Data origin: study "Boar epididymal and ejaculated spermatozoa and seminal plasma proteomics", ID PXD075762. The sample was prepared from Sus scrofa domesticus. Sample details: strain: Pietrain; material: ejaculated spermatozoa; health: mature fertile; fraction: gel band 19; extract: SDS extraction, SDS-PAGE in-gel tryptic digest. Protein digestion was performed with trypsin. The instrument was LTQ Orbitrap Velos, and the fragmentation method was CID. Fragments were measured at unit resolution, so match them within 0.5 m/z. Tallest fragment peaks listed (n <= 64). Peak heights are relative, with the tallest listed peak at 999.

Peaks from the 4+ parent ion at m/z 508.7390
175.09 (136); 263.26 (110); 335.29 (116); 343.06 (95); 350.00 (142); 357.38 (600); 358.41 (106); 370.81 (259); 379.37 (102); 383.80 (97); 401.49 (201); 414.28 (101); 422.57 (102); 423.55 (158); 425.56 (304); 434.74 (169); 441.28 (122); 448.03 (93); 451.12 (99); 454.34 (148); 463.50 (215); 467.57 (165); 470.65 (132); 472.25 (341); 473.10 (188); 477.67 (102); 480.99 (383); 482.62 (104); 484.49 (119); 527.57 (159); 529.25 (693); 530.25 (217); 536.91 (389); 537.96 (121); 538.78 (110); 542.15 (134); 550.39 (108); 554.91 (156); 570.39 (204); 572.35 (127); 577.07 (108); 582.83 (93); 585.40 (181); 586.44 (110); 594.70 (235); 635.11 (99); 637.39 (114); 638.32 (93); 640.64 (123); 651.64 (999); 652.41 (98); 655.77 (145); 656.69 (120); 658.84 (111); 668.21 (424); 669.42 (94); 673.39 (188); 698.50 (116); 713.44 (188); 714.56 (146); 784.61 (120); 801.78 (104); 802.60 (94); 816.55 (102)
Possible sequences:
* LGRNEKFDFGHW[Oxidation]GHC[Carbamidomethyl]R [possible]
* LGRNEKFDFGH[Oxidation]WGHC[Carbamidomethyl]R [unlikely]
Positional isomers that this scan does not fully resolve.
Neutral mass: 2030.927 Da
Marked peaks (best match): 175.09 y(1), 335.29 y(2), 441.28 b(4), 472.25 y(3), 480.99 b(8)^2+, 529.25 y(4), 530.25 y(4) isotope, 536.91 y(8)^2+, 570.39 b(5), 582.83 b(10)^2+, 651.64 b(11)^2+, 668.21 y(10)^2+, 698.50 b(6)